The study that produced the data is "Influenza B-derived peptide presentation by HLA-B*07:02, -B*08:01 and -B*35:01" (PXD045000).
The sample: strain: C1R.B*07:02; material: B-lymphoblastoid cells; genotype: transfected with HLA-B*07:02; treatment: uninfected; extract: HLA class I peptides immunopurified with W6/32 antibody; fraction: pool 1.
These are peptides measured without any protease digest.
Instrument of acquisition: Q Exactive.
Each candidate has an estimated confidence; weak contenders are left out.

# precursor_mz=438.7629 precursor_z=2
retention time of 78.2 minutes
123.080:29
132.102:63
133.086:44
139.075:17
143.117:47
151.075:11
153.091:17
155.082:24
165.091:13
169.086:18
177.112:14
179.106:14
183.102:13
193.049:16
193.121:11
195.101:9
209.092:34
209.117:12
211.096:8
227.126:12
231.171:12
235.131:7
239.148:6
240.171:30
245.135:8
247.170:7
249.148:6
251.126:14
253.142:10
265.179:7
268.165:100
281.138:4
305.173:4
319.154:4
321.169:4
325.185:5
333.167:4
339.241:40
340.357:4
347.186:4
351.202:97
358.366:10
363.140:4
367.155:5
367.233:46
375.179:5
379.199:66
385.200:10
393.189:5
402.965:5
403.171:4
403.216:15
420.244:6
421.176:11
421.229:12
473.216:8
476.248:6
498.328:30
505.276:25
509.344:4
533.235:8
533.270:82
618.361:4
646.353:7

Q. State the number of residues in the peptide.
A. A total of 9 residues.

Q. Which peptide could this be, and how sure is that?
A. [Gln->pyro-Glu]-QPGLPGLVL (prob. 99%)

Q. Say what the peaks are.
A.
y1+ 132.102
b2+ 209.092
y2+ 231.171
internal PGL 268.165
internal GLPG 325.185
a4+ 351.202
internal PGLV 367.233
b4+ 379.199
b5+ 476.248
y5+ 498.328
a6+ 505.276
b6+ 533.270
a7+ 618.361
b7+ 646.353